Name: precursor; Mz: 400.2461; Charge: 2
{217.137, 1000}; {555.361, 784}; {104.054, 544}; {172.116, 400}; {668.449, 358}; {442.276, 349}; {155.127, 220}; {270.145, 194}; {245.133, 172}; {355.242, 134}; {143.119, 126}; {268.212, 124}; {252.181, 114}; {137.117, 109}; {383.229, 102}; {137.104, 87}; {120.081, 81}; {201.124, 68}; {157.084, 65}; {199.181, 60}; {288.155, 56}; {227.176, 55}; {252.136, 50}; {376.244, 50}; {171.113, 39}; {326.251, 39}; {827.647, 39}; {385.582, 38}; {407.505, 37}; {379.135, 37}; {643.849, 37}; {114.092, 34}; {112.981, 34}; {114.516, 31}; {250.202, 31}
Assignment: MLISSIK[Label:13C(6)15N(2)], very high, 99%
Modified residues: a heavy SILAC label on K7
Elemental formula: C29[13C]6H66N6[15N]2O10S
Calculated mass: 798.4765 Da
Explained intensity: 75%
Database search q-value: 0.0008
Order not shown by the fragments: none
Fragment matches:
104.054	imm(M)
137.117	y1-H2O+
155.127	y1+
199.181	internal LI-CO
201.124	internal IS
217.137	a2+
227.176	internal LI
245.133	b2+
250.202	y2-H2O+
268.212	y2+
270.145	internal ISS-H2O
288.155	internal ISS
355.242	y3+
442.276	y4+
555.361	y5+
668.449	y6+

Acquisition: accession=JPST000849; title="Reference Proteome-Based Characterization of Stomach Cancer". The biological material was derived from Homo sapiens. The sample: strain: MKN-74; material: cells; health: stomach cancer; fraction: fraction 7. The proteins underwent trypsin digestion. The mass spectrometer used was Q Exactive, with HCD as the fragmentation method.